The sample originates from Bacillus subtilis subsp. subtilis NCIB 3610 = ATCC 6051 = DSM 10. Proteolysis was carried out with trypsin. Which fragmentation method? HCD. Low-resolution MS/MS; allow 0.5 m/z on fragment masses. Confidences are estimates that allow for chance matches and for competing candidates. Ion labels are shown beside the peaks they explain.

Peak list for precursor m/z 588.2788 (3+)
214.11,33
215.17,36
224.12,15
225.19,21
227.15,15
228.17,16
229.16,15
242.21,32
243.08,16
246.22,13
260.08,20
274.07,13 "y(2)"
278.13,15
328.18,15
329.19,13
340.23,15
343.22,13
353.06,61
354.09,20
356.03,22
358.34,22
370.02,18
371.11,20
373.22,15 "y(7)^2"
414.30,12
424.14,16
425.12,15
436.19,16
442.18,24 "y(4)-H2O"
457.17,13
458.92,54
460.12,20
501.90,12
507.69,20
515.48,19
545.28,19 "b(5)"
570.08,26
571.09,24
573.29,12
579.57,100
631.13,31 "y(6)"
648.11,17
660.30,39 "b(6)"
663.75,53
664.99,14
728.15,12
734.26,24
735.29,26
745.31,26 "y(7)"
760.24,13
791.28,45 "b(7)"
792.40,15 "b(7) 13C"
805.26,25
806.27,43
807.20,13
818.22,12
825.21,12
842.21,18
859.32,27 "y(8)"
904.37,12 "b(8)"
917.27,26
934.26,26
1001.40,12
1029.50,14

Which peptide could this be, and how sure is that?
1) KGEMVDMINNGNGEVR: secure, 99%

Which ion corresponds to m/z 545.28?
The m/z 545.28 peak is b(5), meaning the first 5 residues (KGEMV), charge 1+.